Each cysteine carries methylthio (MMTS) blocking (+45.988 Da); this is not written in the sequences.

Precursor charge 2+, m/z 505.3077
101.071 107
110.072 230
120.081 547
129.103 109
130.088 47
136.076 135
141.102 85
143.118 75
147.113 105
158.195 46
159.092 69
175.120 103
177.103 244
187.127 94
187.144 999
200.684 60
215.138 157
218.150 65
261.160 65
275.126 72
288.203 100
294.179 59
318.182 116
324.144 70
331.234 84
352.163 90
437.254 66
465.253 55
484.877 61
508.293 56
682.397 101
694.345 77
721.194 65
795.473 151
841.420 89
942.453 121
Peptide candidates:
#1 TLLGFFLAK | almost certain
Modifications: none
Calculated mass: 1008.6008 Da
Backbone bonds with an ion: 5 of 8
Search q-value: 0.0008
Protein: DNA polymerase alpha catalytic subunit (POLA1, P09884)
Species: Homo sapiens
Ion assignments:
120.081: imm F
129.103: y1-H2O
130.088: y1-NH3
147.113: y1
187.144: a2
215.138: b2
218.150: y2
261.160: int(FL)
318.182: int(LGF)
331.234: y3
352.163: int(GFF)
465.253: int(LGFF)
682.397: y6
795.473: y7

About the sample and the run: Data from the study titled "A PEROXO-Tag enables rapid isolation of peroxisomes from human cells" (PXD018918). The biological source of the sample is Homo sapiens. The study introduces a peroxisome-targeted 3XHA epitope tag (PEROXO-Tag) and an anti-HA immunoprecipitation workflow for rapid isolation of peroxisomes from HEK293T cells, characterised by proteomics. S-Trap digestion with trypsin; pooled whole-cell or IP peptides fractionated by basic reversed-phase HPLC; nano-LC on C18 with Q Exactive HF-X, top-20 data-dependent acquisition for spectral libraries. Recorded for this sample: strain: HEK293T; material: whole-cell lysate; extract: none (whole-cell digest); pool: Control-PEROXO and HA-PEROXO cells combined, high pH fractionated. Digestion of the proteins employed trypsin. Measurements were performed with Q Exactive HF-X as the instrument.